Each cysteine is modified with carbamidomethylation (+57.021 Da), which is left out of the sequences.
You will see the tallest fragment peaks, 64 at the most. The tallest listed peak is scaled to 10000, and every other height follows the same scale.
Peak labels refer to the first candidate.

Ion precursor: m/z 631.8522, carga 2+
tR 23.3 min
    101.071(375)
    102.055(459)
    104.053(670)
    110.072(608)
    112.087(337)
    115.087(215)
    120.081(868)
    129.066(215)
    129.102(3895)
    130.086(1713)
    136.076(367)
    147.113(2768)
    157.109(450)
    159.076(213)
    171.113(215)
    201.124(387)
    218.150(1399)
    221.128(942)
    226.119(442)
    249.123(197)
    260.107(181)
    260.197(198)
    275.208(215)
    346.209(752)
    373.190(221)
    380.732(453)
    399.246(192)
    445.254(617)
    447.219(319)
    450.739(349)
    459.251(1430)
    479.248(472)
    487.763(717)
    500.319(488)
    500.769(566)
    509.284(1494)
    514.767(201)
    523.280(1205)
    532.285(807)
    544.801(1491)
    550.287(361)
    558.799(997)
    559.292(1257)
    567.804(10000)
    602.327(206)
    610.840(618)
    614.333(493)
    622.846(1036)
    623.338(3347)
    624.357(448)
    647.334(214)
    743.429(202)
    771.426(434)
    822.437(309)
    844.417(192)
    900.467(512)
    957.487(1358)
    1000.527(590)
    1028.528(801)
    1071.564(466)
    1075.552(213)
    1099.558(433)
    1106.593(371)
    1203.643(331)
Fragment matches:
  101.071 Q immonium
  102.055 E immonium
  112.087 R-NH3 immonium
  120.081 F immonium
  129.066 int. GA
  129.102 y1-H2O
  130.086 y1-NH3
  147.113 y1
  201.124 y2-NH3
  218.150 y2
  346.209 y4
  450.739 b7-NH3²⁺
  459.251 b7²⁺
  479.248 b8-NH3²⁺
  487.763 b8²⁺
  514.767 b9-NH3²⁺
  523.280 b9²⁺
  544.801 y10-H2O²⁺
  550.287 b10-NH3²⁺
  558.799 b10²⁺
  622.846 precursor-H2O²⁺
  623.338 precursor-NH3²⁺
  624.357 b5-NH3
  771.426 b6-NH3
  822.437 y8
  900.467 b7-NH3
  957.487 b8-NH3
  1028.528 b9-NH3
  1099.558 b10-NH3
  1106.593 y10
Proposed peptide: RQRLSFEGAAK
Confidence in the match: 99%
Other contenders: nothing close
Modified residues: none
Intensity explained: 54%
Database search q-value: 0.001
Source protein: Centromere protein V (Cenpv, Q9CXS4)
Organism: Mus musculus
Observed mass: 1261.690 Da
Order not fixed by the main ion series: Q2-R3, L4-E7

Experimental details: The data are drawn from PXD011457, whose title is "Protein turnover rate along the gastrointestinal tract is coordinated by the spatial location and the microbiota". Species sampled: Mus musculus. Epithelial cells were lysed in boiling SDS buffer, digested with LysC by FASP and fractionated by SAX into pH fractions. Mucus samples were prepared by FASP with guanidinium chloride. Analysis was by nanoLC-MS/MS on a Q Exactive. Experimental condition: fraction: SAX fraction pH 11. Which fragmentation method? HCD.